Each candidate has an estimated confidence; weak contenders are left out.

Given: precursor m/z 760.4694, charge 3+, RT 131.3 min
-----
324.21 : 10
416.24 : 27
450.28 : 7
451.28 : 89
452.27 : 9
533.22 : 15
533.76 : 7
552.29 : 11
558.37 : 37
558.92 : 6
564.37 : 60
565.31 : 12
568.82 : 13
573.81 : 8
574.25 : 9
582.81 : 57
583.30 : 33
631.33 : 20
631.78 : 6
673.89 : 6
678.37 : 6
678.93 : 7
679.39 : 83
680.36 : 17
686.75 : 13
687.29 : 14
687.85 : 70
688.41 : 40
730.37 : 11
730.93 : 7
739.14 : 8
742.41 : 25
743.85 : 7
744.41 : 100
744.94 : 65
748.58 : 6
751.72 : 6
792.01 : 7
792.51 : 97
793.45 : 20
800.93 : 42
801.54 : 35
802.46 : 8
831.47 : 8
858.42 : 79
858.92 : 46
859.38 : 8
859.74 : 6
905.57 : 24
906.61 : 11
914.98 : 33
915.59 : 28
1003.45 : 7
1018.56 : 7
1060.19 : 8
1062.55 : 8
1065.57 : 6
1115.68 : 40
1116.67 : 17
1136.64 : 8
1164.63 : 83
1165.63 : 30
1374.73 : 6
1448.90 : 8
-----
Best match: (+304.21)-RLAADFSVPLIIDIK(+304.21) (confidence 99%)
Modifications: a TMTpro tag on the N-terminus and a TMTpro tag on K15
Formula: C94[13C]14H181N21[15N]4O27
Precursor error: -2.0 ppm
Bonds covered: 9 of 14
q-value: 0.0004
Source protein: Multifunctional protein CAD (CAD, P27708)
Taxon: Homo sapiens
Observed mass: 2278.386 Da
Annotation:
  416.24 b(5)^2
  451.28 y(1)
  452.27 y(1) M+1
  533.22 b(7)^2
  558.37 y(7)^2
  564.37 y(2)
  565.31 y(2) M+1
  573.81 b(8)-18^2
  582.81 b(8)^2
  631.33 b(9)^2
  678.93 b(10)-18^2
  679.39 y(3)
  680.36 y(3) M+1
  687.85 b(10)^2
  744.41 b(11)^2
  792.01 b(12)-18^2
  792.51 y(4)
  793.45 y(4) M+1
  800.93 b(12)^2
  831.47 b(5)
  858.42 b(13)^2
  905.57 y(5)
  906.61 y(5) M+1
  914.98 b(14)^2
  1018.56 y(6)
  1065.57 b(7)
  1115.68 y(7)
  1116.67 y(7) M+1
  1164.63 b(8)
  1165.63 b(8) M+1
  1374.73 b(10)
  1448.90 y(10)

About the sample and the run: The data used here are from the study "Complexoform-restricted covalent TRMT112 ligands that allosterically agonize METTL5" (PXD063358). Sample organism: Homo sapiens. Recorded for this sample: strain: Ramos; material: cells; extract: streptavidin enrichment of probe-labelled proteins (protein-directed ABPP); method: TMT multiplex, MS3, Orbitrap; multiplexed conditions: DMSO or competitors FWG-1A, FWG-1B, FWG-2A, FWG-2B (50 µM, 3 h) followed by alkyne probes FWG-3A, FWG-3B, FWG-4A, FWG-4B (10 µM, 1 h); fraction: 10. Cleaved with trypsin. Which fragmentation method? CID. Fragment m/z values are accurate only to about 0.5.